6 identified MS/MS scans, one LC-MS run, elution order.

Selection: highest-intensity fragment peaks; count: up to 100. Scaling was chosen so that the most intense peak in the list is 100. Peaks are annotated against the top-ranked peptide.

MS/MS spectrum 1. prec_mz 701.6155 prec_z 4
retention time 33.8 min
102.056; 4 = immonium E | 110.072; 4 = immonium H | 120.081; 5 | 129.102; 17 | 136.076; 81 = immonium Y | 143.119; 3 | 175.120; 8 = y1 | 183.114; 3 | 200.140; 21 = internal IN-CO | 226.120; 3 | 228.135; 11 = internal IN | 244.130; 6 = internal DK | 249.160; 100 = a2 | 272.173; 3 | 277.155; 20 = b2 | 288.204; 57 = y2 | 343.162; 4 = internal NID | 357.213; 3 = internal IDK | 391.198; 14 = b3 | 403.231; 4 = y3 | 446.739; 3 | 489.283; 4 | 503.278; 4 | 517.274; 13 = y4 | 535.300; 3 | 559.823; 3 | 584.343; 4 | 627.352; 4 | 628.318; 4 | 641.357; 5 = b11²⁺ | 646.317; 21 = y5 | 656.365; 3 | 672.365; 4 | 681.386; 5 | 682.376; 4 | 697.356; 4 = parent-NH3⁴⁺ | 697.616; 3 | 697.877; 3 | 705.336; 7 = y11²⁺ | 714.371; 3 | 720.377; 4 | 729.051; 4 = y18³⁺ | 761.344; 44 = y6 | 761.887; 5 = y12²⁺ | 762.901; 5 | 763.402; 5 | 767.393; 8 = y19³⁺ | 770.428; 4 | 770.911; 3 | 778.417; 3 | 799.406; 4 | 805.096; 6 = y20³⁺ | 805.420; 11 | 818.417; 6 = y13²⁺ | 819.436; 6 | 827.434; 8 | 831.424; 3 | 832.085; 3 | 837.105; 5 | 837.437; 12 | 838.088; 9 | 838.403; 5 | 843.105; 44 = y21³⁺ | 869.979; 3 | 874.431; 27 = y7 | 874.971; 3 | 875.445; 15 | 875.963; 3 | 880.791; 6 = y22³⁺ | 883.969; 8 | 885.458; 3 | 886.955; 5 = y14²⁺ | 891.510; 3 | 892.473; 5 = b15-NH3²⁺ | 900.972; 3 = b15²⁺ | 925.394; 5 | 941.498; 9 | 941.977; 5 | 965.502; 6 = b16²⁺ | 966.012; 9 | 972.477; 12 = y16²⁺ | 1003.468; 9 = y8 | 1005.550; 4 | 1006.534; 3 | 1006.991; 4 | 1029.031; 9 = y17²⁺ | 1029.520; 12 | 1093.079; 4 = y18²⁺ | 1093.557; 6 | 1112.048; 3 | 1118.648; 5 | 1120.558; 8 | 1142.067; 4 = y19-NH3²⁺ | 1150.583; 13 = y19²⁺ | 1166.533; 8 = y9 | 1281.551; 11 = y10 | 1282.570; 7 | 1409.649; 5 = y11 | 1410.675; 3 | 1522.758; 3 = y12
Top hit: YINIDKIGNHLLKDYELDENDIR
ID confidence: confident, 99%
Chemical formula: C124H195N33O41
Precursor mass error: +5.0 ppm
Matched intensity: 68%
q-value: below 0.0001
Organism: Methanococcus maripaludis
Stretches of unproven order: G8-N9

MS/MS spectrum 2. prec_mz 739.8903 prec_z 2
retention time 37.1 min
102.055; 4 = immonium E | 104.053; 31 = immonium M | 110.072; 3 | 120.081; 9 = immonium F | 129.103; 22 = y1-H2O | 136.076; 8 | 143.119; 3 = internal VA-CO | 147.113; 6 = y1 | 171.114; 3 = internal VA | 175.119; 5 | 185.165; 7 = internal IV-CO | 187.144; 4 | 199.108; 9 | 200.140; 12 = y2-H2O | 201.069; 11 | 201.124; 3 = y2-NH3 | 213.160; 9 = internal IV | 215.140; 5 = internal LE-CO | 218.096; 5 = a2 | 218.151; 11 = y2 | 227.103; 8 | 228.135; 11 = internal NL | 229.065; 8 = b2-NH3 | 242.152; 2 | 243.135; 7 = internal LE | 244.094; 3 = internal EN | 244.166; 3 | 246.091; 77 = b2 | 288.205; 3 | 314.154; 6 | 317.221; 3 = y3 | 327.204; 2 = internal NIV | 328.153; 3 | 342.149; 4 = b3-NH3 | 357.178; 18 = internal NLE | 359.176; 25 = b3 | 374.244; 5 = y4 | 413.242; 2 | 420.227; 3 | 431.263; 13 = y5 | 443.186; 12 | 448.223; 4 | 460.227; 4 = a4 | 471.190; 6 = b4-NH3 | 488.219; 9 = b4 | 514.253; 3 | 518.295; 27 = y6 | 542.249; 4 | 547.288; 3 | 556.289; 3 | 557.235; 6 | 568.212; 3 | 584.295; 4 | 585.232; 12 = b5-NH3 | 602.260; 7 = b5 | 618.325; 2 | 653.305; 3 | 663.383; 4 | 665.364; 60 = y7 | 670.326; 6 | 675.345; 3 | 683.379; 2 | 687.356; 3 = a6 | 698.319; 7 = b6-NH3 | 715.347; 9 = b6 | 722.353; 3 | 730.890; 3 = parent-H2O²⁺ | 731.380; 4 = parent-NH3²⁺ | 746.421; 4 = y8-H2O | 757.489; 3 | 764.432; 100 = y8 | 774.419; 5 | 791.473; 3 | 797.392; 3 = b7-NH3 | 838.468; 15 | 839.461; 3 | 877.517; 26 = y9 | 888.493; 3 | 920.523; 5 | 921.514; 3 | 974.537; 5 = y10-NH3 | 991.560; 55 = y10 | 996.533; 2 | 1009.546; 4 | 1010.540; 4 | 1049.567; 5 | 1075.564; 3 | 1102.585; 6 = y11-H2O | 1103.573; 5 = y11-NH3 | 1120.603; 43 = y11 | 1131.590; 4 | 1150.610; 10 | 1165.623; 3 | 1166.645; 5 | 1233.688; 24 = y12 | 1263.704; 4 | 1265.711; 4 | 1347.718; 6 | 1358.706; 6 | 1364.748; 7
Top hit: MNLENIVFSGGVAK
ID confidence: confident, 99%
Chemical formula: C65H107N17O20S
Precursor mass error: +4.2 ppm
Matched intensity: 75%
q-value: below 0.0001
Organism: Methanococcus maripaludis
Stretches of unproven order: M1-N2

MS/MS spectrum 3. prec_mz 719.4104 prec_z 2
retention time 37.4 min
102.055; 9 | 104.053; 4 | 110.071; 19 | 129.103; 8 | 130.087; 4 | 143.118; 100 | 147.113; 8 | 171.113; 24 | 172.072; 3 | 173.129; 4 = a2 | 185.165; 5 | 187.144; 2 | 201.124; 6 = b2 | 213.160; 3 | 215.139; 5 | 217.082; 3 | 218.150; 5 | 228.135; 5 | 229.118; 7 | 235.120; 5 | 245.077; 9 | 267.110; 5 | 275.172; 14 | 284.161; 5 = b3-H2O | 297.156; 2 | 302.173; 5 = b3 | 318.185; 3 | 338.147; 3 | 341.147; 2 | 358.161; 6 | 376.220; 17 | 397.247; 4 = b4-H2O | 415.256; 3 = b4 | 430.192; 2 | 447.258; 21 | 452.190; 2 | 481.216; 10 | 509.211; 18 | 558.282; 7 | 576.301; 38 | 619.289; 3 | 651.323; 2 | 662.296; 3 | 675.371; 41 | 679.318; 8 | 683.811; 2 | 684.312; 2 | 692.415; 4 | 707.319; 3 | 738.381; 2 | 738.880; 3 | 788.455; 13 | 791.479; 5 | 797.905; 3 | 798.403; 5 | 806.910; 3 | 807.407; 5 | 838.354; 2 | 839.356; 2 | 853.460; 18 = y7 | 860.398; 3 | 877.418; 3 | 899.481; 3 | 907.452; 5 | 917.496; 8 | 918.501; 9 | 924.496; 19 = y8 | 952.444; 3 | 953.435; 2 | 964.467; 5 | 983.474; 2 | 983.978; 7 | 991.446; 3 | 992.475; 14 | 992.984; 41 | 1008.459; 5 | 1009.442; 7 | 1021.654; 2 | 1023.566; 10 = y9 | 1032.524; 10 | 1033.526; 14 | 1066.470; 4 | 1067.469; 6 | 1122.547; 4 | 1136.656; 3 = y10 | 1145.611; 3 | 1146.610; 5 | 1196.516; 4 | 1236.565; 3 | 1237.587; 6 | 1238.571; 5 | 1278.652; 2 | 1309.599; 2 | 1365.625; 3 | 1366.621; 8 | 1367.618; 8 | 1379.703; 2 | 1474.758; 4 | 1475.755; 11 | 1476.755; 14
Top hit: SITLVAPYLAYAR
ID confidence: probable, 90%
Chemical formula: C68H108N16O18
Precursor mass error: +2.4 ppm
Matched intensity: 9%
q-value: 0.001
Organism: Methanococcus maripaludis
Stretches of unproven order: S1-I2, P7-R13
Likely co-fragmented peptide: GLGNAEHPTMLDELVEATGAK/3 at m/z 718.36, with 147.113 -> y1, 171.113 -> b2, 218.150 -> y2, 228.135 -> b3, 275.172 -> y3, 376.220 -> y4, 447.258 -> y5, 576.301 -> y6, 675.371 -> y7, 679.318 -> b7, 788.455 -> y8, 877.418 -> b9, 917.496 -> y9, 1008.459 -> b10, 1032.524 -> y10, 1145.611 -> y11, 1236.565 -> b12, 1474.758 -> y14

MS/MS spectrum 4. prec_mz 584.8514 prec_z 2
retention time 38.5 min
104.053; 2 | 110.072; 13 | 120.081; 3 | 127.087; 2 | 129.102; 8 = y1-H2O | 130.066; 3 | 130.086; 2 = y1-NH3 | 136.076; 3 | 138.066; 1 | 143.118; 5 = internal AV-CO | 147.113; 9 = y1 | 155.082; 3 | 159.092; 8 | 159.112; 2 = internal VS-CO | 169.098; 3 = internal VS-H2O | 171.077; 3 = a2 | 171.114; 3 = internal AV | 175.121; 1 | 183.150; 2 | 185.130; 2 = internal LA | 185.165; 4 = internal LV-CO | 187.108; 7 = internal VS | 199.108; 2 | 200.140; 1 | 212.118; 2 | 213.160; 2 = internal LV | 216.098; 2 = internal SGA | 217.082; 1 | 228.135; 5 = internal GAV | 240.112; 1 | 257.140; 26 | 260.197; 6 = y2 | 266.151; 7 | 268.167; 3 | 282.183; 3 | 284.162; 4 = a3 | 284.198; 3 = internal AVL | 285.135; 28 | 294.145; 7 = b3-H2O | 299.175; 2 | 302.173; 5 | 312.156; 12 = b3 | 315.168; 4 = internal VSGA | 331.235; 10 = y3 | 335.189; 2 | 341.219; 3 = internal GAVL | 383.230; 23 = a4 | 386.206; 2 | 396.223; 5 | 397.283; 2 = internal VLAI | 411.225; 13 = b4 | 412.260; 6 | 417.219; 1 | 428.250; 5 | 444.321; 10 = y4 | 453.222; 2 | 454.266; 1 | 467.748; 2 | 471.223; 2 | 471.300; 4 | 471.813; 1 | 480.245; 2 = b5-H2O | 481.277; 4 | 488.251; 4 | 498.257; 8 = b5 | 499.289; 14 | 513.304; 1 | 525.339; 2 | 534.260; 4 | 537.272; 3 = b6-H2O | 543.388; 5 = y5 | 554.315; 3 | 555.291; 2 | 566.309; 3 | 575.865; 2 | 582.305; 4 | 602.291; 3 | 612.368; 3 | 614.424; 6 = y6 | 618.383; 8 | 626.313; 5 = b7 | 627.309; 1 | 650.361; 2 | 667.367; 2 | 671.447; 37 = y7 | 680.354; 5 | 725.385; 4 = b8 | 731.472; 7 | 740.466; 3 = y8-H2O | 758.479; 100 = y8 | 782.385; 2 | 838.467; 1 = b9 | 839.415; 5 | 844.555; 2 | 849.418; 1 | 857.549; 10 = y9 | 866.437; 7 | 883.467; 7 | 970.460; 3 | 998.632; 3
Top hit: (-17.03)-QSLVSGAVLAIK
ID confidence: confident, 99%
Chemical formula: C53H93N13O16
Precursor mass error: +1.6 ppm
Matched intensity: 56%
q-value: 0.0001
Organism: Methanococcus maripaludis
Stretches of unproven order: Q1-L3

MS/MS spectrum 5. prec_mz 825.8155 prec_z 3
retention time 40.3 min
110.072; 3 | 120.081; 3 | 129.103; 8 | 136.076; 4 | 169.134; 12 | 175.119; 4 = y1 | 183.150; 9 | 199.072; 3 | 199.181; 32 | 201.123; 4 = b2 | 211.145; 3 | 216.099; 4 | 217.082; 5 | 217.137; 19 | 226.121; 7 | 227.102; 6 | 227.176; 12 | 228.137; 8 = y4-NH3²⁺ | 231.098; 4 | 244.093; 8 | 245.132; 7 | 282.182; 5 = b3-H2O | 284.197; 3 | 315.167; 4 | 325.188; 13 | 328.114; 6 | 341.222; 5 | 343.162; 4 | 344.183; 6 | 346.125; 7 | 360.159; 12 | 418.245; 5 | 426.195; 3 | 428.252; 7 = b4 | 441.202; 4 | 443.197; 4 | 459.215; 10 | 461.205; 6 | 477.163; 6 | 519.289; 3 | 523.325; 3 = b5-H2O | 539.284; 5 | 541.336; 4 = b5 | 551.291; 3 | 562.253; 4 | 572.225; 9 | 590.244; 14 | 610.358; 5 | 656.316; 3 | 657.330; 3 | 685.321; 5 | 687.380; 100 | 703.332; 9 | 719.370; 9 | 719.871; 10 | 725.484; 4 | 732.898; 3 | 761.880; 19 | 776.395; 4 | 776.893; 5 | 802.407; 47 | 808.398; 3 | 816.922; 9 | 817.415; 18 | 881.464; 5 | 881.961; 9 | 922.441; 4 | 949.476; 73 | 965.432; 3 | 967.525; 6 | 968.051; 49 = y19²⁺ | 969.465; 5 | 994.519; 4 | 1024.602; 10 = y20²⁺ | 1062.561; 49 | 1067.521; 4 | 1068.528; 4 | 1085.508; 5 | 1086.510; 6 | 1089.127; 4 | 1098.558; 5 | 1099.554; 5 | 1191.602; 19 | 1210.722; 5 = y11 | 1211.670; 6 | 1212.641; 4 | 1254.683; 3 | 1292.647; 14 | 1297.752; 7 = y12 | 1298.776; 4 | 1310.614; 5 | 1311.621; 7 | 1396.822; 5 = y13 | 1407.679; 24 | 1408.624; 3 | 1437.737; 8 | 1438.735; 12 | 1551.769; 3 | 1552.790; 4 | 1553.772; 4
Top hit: LSVQLPEGAAIVSPVKDVLSISPR
ID confidence: probable, 90%
Chemical formula: C111H191N29O34
Precursor mass error: +5.6 ppm
Matched intensity: 11%
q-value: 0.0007
Organism: Methanococcus maripaludis
Stretches of unproven order: L1-S2, V3-Q4, P6-I11, P14-P23
Likely co-fragmented peptide: LLNEVSNLHQYPQPINPELMDEISKFTK/4 at m/z 825.18, with 227.176 -> b2, 341.222 -> b3, 610.358 -> y5, 1098.558 -> y9, 1437.737 -> y12, 1551.769 -> y13

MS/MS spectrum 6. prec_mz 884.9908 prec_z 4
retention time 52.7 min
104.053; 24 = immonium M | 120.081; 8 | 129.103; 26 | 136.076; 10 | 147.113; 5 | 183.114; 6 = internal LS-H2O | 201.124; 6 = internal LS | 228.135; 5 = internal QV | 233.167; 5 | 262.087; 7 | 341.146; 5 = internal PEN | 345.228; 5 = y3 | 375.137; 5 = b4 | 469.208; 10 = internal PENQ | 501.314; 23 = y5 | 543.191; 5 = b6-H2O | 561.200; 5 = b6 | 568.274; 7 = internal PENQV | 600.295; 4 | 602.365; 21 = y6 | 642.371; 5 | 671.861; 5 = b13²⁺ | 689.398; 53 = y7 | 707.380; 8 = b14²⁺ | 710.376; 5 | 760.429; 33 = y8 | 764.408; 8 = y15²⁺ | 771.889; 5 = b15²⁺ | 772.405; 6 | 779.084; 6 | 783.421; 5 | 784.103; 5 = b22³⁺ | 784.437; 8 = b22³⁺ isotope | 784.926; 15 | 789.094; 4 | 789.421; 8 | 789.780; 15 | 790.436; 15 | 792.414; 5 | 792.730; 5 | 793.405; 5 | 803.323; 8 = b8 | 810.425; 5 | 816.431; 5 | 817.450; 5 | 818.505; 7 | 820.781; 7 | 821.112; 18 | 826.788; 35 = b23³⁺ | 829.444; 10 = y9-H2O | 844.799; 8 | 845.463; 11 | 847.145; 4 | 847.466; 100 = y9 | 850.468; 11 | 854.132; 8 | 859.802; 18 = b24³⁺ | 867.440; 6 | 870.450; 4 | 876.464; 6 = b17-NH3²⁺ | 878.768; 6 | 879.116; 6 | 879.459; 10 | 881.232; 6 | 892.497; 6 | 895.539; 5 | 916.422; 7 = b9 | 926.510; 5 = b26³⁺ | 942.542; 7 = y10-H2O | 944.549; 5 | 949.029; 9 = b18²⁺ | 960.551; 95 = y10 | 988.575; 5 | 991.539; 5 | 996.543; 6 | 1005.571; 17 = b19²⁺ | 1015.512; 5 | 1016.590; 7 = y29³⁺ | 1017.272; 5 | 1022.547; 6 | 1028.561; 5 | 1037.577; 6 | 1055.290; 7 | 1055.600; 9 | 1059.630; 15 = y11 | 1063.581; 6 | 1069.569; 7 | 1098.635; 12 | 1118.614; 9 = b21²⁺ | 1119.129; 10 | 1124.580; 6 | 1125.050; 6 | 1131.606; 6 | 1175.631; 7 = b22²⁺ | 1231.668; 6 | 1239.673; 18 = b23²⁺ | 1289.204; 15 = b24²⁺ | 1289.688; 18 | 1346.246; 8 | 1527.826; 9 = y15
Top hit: GGMEDAELLVKKAAELLKIPENQVLSASTGVIGR
ID confidence: confident, 99%
Chemical formula: C154H266N42O50S
Precursor mass error: +1.6 ppm
Matched intensity: 59%
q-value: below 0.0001
Organism: Methanococcus maripaludis
Stretches of unproven order: G1-E4, E7-L8, V10-A13, L16-K18, P20-E21, G30-V31, I32-R34

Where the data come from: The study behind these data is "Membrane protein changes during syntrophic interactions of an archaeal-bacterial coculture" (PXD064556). Organisms in this study: Nitratidesulfovibrio vulgaris str. Hildenborough and Methanococcus maripaludis S2. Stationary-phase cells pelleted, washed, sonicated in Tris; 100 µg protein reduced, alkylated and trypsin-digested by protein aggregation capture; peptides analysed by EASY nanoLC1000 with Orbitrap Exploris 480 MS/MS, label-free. The sample: treatment: monoculture; material: whole cells; medium: CCMA medium, anaerobic, 37 °C; time: stationary phase. For digestion, trypsin was used. MS2 spectra: HCD, acquired on Orbitrap Exploris 480.